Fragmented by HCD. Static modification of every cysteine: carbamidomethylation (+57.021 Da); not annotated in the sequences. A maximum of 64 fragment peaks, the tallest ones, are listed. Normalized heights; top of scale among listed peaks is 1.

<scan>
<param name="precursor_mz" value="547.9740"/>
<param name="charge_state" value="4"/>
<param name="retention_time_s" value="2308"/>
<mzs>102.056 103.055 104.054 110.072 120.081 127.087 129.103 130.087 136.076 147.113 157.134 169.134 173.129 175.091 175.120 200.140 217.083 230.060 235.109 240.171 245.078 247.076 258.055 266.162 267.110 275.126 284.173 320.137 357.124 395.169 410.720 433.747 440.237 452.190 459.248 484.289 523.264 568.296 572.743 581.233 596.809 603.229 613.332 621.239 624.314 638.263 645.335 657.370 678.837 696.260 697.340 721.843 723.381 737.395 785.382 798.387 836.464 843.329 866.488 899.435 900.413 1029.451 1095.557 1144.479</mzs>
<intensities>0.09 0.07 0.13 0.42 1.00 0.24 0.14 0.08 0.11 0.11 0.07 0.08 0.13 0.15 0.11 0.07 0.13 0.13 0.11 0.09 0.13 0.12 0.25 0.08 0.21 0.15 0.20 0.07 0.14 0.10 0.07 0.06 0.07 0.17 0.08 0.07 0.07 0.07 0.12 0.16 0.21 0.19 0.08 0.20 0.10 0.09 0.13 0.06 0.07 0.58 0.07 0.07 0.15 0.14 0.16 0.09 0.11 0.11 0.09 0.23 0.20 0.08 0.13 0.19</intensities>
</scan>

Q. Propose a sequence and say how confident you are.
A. HEAGGEDFAMDEDGDESIHK - very high, 99%

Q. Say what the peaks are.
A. imm(E) (102.06); imm(M) (104.05); imm(H) (110.07); imm(F) (120.08); y(1)-H2O (129.10); y(1)-NH3 (130.09); y(1) (147.11); internal ES (217.08); internal ED (245.08); internal MD (247.08); y(2)-H2O (266.16); b(2) (267.11); y(2) (284.17); b(3)-H2O (320.14); b(4) (395.17); b(5) (452.19); y(4) (484.29); y(10)^2 (572.74); b(6) (581.23); y(5) (613.33); y(11)^2 (638.26); b(7) (696.26); y(7) (785.38); b(8) (843.33); y(8) (900.41); y(9) (1029.45); y(10) (1144.48)
Likely co-fragmented peptide: HHSDGSVSLSGHLQPPPVTTEQHGAR, charge 5, m/z 547.07; its peaks: y(1) (175.12); b(2) (275.13); y(4) (440.24); y(5) (568.30); b(6) (621.24); y(6) (697.34); y(7) (798.39); y(8) (899.44); y(10) (1095.56)